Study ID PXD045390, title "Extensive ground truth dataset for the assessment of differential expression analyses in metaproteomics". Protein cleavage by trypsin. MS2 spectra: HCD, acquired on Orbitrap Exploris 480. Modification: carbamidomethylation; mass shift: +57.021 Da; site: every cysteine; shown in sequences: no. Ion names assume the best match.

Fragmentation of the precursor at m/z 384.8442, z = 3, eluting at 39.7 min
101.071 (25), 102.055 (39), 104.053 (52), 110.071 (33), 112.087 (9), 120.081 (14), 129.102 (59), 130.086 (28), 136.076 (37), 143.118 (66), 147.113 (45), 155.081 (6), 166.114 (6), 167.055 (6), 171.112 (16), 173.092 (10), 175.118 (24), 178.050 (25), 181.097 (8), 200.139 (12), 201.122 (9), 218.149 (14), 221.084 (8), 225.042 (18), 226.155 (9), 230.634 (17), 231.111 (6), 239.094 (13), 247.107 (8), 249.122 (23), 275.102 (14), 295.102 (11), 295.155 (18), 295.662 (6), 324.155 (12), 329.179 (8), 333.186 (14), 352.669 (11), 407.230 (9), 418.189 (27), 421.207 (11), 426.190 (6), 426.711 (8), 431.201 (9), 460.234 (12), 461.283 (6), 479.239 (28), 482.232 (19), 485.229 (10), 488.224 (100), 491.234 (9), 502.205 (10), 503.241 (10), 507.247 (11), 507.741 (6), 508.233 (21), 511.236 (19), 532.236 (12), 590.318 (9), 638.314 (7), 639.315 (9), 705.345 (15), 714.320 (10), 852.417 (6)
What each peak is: 175.118 y1 | 166.114 y2 2+ | 230.634 y3 2+ | 295.155 y4 2+ | 352.669 y5 2+ | 418.189 y6 2+ | 503.241 y8 2+ | 102.055 E immonium | 104.053 M immonium | 112.087 R-NH3 immonium
Proposed peptide: M[+15.9949]GIMDEERR (0.50) or MGIM[+15.9949]DEERR (0.40)
The doubt is over which residue is modified.
Measured neutral mass: 1151.511 Da
Another precursor seems to contribute: AVEFDEKTGR (3+, m/z 384.53): 171.112 b2 | 333.186 y3 | 461.283 y4 | 705.345 y6 | 852.417 y7